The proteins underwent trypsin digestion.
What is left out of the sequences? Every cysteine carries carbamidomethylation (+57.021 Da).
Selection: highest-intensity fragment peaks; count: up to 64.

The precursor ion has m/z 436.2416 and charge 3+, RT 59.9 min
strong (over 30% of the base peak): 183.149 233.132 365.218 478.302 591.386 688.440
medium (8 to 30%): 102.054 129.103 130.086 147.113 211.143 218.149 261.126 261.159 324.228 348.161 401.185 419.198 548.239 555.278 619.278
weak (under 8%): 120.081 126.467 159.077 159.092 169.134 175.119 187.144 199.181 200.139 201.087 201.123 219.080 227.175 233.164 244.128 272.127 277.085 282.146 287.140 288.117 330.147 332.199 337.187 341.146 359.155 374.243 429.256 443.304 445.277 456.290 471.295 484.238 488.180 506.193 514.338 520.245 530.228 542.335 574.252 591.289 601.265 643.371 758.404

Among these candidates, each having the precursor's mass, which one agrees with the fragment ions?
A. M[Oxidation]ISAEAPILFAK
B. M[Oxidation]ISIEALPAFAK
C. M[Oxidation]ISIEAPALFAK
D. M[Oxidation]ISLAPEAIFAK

The answer is A. Looking at matched b and y ions, we get 11 for A, 5 for B, 6 for C and 6 for D.

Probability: 0.99
Peaks accounted for:
y1 +K: 147.113
y2 +A: 218.149
y3 +F: 365.218
y4 +L: 478.302
y5 +I: 591.386
y6 +P: 688.440
b2 +M[Oxidation]I: 261.126
b3 +S: 348.161
b4 +A: 419.198
b5 +E: 548.239
b6 +A: 619.278
y1-H2O: 129.103
y1-NH3: 130.086
y2-H2O: 200.139
y2-NH3: 201.123
b3-H2O: 330.147
b4-H2O: 401.185
b5-CH4SO: 484.238
b5-H2O: 530.228
b6-CH4SO: 555.278
b6-H2O: 601.265
a2: 233.132
a5: 520.245
internal-SA: 159.077
internal-PI-CO: 183.149
internal-IL-CO: 199.181
internal-AE: 201.087
internal-PI: 211.143
internal-IL: 227.175
internal-LF-CO: 233.164
internal-LF: 261.159
internal-AEA: 272.127
internal-SAE: 288.117
internal-PIL: 324.228
internal-LFA: 332.199
internal-SAEA: 359.155
internal-ILF: 374.243
internal-PILF: 471.295
internal-PILFA: 542.335
imm(E): 102.054
imm(F): 120.081